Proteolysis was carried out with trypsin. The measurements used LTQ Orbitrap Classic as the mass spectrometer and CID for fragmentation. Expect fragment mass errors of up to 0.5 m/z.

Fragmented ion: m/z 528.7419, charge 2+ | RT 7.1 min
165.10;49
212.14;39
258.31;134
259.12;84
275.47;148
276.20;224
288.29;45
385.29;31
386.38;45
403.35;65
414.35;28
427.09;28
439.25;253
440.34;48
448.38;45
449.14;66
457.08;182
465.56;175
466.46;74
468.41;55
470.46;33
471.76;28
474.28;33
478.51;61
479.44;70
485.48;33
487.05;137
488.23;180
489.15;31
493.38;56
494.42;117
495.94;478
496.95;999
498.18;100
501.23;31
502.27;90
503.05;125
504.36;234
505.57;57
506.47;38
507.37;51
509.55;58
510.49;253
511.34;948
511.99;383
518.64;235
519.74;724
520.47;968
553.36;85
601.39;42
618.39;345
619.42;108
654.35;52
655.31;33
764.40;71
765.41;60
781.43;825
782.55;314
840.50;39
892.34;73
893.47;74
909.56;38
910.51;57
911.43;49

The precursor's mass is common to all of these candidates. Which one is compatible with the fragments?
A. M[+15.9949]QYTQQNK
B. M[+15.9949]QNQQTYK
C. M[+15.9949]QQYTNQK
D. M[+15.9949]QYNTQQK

M[+15.9949]QYNTQQK, option D. Match counts for b and y ions: 7 for A, 5 for B, 6 for C and 11 for D.

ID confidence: very strong, 99%
Annotation: y3 +QQK = 403.35; y4 +T = 504.36; y5 +N = 618.39; y6 +Y = 781.43; y7 +Q = 909.56; b2 +M[+15.9949]Q = 276.20; b3 +Y = 439.25; b4 +N = 553.36; b5 +T = 654.35; b7 +QQ = 910.51; y3-H2O = 385.29; y3-NH3 = 386.38; y5-NH3 = 601.39; b7-NH3 = 893.47; y2-NH3 or b2-H2O = 258.31; prec-H2O 2+ = 519.74; b3 isotope = 440.34; y5 isotope = 619.42; y6 isotope = 782.55